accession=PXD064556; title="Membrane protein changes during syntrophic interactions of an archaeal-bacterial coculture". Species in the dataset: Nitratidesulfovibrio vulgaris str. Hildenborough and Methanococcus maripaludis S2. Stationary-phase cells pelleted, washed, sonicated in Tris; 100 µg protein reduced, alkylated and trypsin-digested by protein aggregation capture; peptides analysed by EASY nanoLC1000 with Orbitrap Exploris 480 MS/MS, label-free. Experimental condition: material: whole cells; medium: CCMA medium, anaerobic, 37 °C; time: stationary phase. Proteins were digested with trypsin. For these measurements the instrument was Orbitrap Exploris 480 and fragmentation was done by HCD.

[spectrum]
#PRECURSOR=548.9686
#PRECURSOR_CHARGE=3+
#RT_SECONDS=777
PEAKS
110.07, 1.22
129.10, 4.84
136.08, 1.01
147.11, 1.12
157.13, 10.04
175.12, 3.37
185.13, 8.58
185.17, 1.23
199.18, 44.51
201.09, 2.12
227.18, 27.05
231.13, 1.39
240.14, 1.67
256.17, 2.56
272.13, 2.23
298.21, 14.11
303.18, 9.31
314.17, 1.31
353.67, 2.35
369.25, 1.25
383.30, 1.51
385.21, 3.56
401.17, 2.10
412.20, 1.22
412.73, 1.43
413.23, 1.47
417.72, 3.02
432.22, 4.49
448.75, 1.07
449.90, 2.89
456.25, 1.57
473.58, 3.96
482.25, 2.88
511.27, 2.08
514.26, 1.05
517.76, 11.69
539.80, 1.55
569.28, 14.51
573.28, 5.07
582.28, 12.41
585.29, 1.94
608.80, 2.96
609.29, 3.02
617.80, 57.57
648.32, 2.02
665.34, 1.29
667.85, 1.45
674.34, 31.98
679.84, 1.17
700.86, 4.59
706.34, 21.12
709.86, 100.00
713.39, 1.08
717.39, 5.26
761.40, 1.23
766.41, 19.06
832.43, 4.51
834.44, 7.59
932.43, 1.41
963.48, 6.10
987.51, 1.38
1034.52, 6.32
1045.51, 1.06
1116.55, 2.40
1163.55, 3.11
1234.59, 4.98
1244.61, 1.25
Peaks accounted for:
110.07  imm. H
157.13  int. LA-CO
175.12  y1
185.13  int. LA
199.18  a2
201.09  int. AE
227.18  b2
256.17  int. AIA
272.13  int. AEA
298.21  b3
303.18  y2
314.17  int. IAE
353.67  y5++
369.25  int. LAIA
385.21  int. AIAE
401.17  int. AEAE
417.72  y6++
432.22  y3
449.90  y11+++
473.58  y12+++
482.25  y7++
511.27  y13+++
517.76  y8++
569.28  y4
573.28  y9-H2O++
582.28  y9++
608.80  y10-H2O++
609.29  y10-NH3++
617.80  y10++
665.34  y11-H2O++
674.34  y11++
700.86  y12-H2O++
706.34  y5
709.86  y12++
766.41  y13++
834.44  y6
963.48  y7
1034.52  y8
1163.55  y9
1234.59  y10
Possible identities:
#1 LLAIAEAEKHHEQR (firm, 99%)
PTMs: none | Formula: C71H117N23O22 | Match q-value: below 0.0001 | From protein: Rubrerythrin (MMP0633, Q6LZJ4) | Location: 123-136 | Protein's organism: Methanococcus maripaludis | Measured neutral mass: 1643.884 Da | Residues the ladder does not order: none